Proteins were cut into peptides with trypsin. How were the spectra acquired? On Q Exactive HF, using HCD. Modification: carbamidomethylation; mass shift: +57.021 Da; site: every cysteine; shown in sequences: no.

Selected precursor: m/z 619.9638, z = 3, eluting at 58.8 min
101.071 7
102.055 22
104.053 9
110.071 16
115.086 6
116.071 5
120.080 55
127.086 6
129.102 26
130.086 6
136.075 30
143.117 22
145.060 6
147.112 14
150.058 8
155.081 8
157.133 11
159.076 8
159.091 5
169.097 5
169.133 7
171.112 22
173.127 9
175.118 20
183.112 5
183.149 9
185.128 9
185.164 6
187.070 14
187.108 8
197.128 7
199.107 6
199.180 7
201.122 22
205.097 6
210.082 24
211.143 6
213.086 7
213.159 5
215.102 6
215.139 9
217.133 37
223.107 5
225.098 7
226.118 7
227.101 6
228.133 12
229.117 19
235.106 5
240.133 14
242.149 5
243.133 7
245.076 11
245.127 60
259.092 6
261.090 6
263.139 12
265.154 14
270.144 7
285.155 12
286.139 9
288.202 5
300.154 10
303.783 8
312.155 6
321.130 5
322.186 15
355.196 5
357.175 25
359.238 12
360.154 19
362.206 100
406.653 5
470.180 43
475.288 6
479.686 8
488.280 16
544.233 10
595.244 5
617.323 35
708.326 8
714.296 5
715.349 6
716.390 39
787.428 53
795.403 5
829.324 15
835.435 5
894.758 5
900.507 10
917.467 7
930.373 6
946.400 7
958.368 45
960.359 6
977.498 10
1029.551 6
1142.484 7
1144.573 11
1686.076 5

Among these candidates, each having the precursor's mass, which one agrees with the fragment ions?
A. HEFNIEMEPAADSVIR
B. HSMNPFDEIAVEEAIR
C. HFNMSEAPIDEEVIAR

B: HSMNPFDEIAVEEAIR. Matches (b and y ions) = 2 for A, 17 for B and 4 for C.

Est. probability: 99%
Explained peaks: 175.118 y1 +R, 288.202 y2 +I, 359.238 y3 +A, 488.280 y4 +E, 617.323 y5 +E, 716.390 y6 +V, 787.428 y7 +A, 900.507 y8 +I, 1029.551 y9 +E, 1144.573 y10 +D, 225.098 b2 +HS, 470.180 b4 +MN, 714.296 b6 +PF, 829.324 b7 +D, 958.368 b8 +E, 479.686 b8++, 1142.484 b10 +IA, 300.154 y5-H2O++, 406.653 b7-NH3++, 930.373 a8, 360.154 int(PFD), 102.055 immonium E, 104.053 immonium M, 110.071 immonium H, 120.080 immonium F